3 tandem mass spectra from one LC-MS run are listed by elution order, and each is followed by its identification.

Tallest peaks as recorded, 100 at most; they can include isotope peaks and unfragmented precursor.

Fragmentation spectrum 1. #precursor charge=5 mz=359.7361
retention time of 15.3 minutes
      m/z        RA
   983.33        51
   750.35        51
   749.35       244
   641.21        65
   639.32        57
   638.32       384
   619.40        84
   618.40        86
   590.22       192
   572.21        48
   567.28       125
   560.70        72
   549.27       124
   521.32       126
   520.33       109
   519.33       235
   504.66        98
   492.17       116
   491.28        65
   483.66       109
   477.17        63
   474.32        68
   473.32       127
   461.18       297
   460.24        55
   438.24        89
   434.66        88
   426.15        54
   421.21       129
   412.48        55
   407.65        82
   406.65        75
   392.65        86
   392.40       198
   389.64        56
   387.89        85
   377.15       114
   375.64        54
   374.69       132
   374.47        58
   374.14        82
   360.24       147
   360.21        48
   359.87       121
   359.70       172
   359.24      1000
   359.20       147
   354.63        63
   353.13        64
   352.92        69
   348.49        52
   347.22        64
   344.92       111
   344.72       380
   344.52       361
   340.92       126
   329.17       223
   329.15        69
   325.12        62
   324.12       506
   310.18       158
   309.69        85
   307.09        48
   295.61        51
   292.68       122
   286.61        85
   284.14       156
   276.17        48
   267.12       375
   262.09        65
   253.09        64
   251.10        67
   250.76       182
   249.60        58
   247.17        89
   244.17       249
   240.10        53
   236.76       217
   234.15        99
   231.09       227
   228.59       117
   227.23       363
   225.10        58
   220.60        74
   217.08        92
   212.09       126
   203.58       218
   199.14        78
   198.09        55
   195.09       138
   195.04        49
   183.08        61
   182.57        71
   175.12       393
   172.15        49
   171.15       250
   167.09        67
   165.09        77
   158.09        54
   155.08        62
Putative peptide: NGGHGHDHDDYEHC[+45.9877]R, probability 90%
Fragment ions:
y2	324.12
y1	175.12
y3	461.18
y3++	231.09
b5-NH3++	203.58
y4	590.22
b5++	212.09
y7++	492.17
y5++	377.15
y7-NH3++	483.66
y6++	434.66
y4-H2O++	286.61
y8+++	374.14
y8++	560.70
y11+++	477.17
y2 iso1	325.12
y8+++ iso1	374.47
y9+++	412.48
y1-NH3	158.09
y6-NH3++	426.15
y7	983.33
y4++	295.61
y2-NH3	307.09
y4-H2O	572.21

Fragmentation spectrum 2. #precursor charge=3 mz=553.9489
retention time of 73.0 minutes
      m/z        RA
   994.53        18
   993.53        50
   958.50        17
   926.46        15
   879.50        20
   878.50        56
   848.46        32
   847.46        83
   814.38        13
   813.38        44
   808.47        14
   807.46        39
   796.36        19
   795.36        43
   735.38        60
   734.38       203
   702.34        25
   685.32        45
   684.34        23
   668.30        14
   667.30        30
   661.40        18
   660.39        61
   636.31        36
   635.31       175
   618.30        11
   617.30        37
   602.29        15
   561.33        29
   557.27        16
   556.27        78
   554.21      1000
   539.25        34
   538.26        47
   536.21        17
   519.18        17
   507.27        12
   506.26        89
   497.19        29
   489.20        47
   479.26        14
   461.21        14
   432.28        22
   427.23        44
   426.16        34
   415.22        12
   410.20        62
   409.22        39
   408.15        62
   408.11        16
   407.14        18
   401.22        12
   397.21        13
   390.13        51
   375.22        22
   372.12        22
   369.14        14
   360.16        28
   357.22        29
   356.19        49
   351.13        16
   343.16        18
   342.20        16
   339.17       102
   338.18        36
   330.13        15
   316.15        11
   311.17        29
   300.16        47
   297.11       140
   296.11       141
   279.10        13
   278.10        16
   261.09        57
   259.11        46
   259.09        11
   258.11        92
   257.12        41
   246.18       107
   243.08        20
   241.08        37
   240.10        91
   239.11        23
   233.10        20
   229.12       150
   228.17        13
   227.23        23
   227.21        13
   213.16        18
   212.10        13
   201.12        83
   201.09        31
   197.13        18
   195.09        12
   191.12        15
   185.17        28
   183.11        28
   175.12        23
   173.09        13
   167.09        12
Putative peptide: QQVAEQ(deam)QLVEMEVK, probability 98%
Fragment ions:
y6	734.38
y5	635.31
internal VE	229.12
y2	246.18
b3-NH3	339.17
internal Q(deam)Q	258.11
b2-NH3	240.10
y4	506.26
y7	847.46
internal VE-CO	201.12
b5	556.27
b4-NH3	410.20
y6 iso1	735.38
internal EM	261.09
internal EME	390.13
b3	356.19
internal VAE	300.16
b5-H2O	538.26
internal VEME	489.20
b6	685.32
b4	427.23
b7	813.38
b7-H2O	795.36
b2	257.12
b4-H2O	409.22
internal EQ(deam)-H2O	241.08
y5 iso1	636.31
b3-H2O	338.18
b5-NH3	539.25
y7 iso1	848.46
internal AE	201.09
b6-H2O	667.30
y3-H2O	357.22
internal VEM	360.16
internal LV-CO	185.17
b2-H2O	239.11
y3	375.22
internal EME-H2O	372.12
internal EM-CO	233.10
internal EM-H2O	243.08
internal LV	213.16
y8-NH3	958.50
internal LVE	342.20
b8	926.46
internal AEQ(deam)	330.13
b6-NH3	668.30
y8-H2O++	479.26
y2-H2O	228.17
internal AE-CO	173.09
b7 iso1	814.38
y4 iso1	507.27
internal EQ(deam)	259.09

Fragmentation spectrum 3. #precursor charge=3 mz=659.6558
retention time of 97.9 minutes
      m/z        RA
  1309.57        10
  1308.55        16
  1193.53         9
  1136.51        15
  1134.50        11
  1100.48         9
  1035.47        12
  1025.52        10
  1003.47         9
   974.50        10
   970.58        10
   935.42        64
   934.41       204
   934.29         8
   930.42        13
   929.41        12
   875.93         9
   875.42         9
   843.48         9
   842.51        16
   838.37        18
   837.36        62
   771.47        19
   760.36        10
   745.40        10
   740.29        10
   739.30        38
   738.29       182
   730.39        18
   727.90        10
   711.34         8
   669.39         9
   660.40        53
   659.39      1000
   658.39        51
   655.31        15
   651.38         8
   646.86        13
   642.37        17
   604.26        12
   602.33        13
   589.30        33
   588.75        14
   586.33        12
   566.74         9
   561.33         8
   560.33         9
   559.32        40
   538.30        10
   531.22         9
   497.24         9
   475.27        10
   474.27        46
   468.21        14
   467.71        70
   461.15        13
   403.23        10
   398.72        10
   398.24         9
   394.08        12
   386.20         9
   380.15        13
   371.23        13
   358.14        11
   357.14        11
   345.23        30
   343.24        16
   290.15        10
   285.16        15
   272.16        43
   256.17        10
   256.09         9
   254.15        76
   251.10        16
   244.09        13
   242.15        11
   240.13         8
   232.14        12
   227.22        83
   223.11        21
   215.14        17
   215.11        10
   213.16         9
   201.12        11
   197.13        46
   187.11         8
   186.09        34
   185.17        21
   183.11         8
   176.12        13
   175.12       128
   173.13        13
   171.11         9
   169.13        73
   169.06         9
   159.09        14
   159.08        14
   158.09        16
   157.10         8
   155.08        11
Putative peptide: ASLVGQLN[+0.9840]GTTPVC[+45.9877]DEIGR, probability 90%
Fragment ions:
y8	934.41
y6	738.29
y1	175.12
b3-H2O	254.15
internal PV-CO	169.13
y8++	467.71
y8 iso1	935.42
y7	837.36
internal PV	197.13
y4	474.27
b3	272.16
y6 iso1	739.30
internal GQ	186.09
y5	589.30
y3	345.23
internal LV-CO	185.17
y7 iso1	838.37
y1-NH3	158.09
a4	343.24
y12	1308.55
y10	1136.51
internal VGQ	285.16
y8++ iso1	468.21
b2	159.08
y11-NH3++	588.75
b4	371.23
internal PVC[+45.9877]D	461.15
internal SL-CO	173.13
y1 iso1	176.12
y9	1035.47
y2	232.14
internal C[+45.9877]DE	394.08
internal SL	201.12
internal QL	242.15
b11-H2O	1025.52
y4 iso1	475.27
b6-H2O	538.30
y2-NH3	215.11
internal LVGQ	398.24
b7	669.39
y11	1193.53
internal LV	213.16
internal IG	171.11
internal VG	157.10
b7-H2O	651.38
internal SL-H2O	183.11

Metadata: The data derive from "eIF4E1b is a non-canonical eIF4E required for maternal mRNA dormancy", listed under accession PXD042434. Species sampled: Danio rerio. The proteins were cleaved with trypsin. Fragmented by HCD.